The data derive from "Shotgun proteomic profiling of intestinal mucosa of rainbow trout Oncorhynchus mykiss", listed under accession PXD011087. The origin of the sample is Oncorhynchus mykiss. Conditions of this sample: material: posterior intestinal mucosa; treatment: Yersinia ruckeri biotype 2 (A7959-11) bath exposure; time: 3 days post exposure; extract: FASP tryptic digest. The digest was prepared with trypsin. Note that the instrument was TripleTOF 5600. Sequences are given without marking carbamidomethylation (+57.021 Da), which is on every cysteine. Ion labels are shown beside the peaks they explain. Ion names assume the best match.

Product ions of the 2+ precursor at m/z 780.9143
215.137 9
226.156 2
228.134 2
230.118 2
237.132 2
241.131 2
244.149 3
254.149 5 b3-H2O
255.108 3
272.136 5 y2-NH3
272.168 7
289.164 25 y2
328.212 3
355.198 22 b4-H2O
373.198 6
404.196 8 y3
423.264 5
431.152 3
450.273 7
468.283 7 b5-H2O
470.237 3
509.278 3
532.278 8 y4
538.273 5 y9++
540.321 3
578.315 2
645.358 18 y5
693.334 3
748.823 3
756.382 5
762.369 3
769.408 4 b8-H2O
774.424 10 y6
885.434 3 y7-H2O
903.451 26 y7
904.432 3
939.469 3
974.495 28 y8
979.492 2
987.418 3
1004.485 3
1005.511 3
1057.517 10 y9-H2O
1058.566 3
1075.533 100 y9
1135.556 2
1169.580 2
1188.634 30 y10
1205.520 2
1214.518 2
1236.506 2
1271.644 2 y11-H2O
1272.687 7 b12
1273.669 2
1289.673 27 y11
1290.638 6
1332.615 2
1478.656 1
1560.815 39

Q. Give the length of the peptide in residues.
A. It contains 14 residues.

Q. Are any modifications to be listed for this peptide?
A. No, nothing to report.

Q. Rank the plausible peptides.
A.
- GTITITAEEIKDNR: 0.99

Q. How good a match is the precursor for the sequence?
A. m/z calculated: 780.9150. Resulting error: -0.9 ppm.